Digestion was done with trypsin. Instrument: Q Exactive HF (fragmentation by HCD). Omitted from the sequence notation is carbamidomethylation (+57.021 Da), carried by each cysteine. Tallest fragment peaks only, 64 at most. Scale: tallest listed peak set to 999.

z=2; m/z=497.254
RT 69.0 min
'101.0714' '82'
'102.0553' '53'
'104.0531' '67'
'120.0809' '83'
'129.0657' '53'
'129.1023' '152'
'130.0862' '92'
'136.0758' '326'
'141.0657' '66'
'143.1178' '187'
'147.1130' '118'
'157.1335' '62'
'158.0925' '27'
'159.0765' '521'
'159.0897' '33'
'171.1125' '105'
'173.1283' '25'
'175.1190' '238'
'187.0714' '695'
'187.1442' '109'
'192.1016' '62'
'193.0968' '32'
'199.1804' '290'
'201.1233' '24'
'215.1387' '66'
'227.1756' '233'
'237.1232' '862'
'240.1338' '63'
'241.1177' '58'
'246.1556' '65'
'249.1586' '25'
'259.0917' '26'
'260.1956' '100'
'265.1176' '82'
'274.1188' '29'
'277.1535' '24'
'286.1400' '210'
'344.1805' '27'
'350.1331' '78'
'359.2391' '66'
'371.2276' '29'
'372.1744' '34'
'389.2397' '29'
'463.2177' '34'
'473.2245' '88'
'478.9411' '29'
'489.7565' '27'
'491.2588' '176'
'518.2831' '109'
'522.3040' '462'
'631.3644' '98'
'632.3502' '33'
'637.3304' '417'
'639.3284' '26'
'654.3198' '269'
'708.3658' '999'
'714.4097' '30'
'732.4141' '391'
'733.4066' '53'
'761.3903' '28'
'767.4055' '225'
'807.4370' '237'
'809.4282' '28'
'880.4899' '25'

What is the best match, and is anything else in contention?
DAVADYLAR, near certain

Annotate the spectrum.
* 136.08 = immonium Y
* 143.12 = internal-AV-28
* 158.09 = y1-17
* 159.08 = a2
* 171.11 = internal-AV
* 175.12 = y1
* 187.07 = b2
* 246.16 = y2
* 249.16 = internal-YL-28
* 277.15 = internal-YL
* 286.14 = b3
* 350.13 = internal-ADY
* 359.24 = y3
* 463.22 = internal-ADYL
* 522.30 = y4
* 637.33 = y5
* 708.37 = y6
* 807.44 = y7

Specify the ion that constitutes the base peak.
The ion y6 accounts for m/z 708.3658: the last 6 residues (ADYLAR), charge 1+.

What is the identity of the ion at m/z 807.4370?
For m/z 807.4370, the assignment is y7: the last 7 residues (VADYLAR), charge 1+.

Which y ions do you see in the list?
y1, y2, y3, y4, y5, y6 and y7.

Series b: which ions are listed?
b2 and b3.